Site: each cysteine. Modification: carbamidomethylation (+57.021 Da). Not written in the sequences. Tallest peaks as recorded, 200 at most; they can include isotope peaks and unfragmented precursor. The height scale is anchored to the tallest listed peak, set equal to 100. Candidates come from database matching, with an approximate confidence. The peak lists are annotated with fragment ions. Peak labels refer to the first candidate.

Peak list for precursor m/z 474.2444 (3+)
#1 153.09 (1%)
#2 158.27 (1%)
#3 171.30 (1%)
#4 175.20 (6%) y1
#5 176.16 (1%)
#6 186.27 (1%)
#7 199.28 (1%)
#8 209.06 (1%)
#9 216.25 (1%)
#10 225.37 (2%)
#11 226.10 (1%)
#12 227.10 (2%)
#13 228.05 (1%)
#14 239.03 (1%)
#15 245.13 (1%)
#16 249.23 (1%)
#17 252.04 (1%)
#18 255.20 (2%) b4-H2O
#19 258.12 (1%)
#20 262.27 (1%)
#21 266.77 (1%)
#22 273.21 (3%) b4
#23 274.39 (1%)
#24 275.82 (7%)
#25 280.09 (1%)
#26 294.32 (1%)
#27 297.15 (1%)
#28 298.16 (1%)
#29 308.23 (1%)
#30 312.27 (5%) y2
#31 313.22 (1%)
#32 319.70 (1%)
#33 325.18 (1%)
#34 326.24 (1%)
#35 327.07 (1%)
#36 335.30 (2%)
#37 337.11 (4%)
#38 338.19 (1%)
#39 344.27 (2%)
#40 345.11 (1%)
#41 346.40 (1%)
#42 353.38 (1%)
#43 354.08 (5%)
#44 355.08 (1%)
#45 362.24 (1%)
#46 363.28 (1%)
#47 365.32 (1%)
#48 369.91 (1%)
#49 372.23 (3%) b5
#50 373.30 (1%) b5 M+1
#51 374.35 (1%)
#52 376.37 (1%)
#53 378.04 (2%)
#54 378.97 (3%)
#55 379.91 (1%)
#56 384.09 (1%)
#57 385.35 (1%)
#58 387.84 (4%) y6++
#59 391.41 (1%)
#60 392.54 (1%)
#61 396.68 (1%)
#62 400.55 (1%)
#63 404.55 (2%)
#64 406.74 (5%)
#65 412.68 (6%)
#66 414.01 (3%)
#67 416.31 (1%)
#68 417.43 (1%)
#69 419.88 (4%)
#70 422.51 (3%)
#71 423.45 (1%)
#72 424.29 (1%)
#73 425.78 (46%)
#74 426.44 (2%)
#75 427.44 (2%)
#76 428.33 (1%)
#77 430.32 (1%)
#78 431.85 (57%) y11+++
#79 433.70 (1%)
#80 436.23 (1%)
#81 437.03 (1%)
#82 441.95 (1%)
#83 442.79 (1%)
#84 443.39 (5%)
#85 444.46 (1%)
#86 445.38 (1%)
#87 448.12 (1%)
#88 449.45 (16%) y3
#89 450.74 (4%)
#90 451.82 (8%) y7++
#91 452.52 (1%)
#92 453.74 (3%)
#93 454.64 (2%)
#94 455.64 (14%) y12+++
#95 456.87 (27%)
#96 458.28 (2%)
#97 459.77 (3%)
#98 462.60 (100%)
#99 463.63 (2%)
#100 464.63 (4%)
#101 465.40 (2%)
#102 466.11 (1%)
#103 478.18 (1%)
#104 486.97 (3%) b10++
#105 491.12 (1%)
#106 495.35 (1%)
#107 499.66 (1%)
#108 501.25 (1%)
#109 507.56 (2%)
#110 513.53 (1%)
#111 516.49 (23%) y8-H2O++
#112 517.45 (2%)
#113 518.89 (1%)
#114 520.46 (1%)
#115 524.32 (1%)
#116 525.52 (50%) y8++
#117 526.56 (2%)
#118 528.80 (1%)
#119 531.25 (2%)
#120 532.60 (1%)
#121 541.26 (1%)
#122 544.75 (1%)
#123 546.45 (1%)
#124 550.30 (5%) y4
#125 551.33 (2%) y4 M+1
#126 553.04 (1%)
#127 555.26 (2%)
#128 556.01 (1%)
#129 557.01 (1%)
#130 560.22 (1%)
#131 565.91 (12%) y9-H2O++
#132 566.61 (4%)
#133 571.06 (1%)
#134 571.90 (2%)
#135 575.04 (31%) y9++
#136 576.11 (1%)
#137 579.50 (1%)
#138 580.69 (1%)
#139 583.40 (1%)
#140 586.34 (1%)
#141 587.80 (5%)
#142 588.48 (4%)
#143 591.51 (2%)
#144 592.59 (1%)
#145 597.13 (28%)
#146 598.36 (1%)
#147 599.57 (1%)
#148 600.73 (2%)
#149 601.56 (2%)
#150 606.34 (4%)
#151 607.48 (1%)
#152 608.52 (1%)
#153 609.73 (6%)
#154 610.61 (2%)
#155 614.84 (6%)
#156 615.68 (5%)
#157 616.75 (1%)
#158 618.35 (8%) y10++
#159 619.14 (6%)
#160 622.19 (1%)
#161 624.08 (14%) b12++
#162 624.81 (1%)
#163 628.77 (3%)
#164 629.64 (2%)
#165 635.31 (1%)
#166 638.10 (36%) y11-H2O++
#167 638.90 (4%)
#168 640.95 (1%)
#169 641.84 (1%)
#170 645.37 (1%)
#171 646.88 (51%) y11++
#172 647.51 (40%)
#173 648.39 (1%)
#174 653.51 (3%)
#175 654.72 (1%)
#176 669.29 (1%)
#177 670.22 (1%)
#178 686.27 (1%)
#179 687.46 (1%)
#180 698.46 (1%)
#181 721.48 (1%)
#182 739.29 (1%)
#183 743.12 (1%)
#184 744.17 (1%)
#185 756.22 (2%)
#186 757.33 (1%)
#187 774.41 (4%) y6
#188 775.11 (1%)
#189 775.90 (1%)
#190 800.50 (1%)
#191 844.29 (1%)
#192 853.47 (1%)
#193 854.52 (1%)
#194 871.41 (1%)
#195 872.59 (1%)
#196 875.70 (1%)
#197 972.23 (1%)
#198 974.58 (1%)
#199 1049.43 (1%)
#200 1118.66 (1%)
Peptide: GAGSVFKSHTHHR
Est. probability: 99%
Mass error: -0.4 ppm; Species: Oryza sativa; Observed mass: 1419.711 Da; Order not fixed by the main ion series: S8-H9

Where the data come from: Taxon: Oryza sativa. Experimental condition: material: undifferentiated cultured cells; extract: tryptic digest. Protein cleavage by trypsin. Data were collected on LTQ Orbitrap. Fragments were measured at unit resolution, so match them within 0.5 m/z.